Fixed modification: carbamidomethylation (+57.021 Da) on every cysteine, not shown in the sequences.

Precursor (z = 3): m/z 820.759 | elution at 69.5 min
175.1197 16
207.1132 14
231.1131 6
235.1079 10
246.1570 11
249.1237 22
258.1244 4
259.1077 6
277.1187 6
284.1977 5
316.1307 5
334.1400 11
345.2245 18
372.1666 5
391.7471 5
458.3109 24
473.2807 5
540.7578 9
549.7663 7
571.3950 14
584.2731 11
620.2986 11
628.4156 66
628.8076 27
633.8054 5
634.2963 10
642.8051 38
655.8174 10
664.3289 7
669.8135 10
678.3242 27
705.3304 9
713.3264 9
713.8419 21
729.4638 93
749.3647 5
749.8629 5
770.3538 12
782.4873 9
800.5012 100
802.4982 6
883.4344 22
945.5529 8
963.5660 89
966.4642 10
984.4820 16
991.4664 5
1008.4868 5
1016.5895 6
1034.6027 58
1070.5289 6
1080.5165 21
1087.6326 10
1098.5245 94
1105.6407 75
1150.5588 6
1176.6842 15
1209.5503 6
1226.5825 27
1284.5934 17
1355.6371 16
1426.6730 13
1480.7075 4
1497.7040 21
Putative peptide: no peptide assigned
Observed mass: 2459.255 Da

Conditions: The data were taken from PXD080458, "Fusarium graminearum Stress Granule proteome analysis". The sample comes from Fusarium graminearum. The sample: extract: stress granule-enriched fraction. Digested with trypsin. Recorded on Q Exactive.